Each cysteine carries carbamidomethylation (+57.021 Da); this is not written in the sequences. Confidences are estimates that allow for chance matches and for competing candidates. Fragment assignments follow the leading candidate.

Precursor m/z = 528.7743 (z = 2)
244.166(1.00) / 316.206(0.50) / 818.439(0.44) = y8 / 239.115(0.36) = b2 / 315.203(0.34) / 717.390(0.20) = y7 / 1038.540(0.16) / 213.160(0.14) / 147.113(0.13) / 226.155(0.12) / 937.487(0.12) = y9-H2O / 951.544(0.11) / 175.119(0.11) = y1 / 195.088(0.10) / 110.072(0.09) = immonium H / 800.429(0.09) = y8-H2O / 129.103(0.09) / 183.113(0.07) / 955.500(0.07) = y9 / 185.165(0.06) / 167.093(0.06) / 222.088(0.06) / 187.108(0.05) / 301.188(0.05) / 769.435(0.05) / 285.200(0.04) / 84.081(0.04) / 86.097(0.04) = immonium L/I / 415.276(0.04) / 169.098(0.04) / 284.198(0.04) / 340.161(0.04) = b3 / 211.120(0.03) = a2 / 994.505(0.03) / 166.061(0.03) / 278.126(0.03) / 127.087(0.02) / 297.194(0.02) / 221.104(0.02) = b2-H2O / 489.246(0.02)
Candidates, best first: {"THTGSGLVER": 0.90}
PTMs: none
Theoretical neutral mass: 1055.5360 Da
Precursor error: -1.8 ppm
Backbone bonds with an ion: 4 of 9
Protein's organism: Enterobacter cloacae
Stretches of unproven order: G4-E9

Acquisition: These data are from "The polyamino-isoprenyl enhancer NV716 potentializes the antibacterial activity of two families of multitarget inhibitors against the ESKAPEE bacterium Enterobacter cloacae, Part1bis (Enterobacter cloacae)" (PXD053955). The sample originates from Enterobacter cloacae. Sample conditions: strain: ATCC 23355; material: cell lysate; extract: streptavidin enrichment of click-labelled proteins. The peptides result from digestion with trypsin. MS used: Q Exactive Plus. Multiply charged fragments may be listed at their singly charged m/z, since the data were charge-deconvoluted.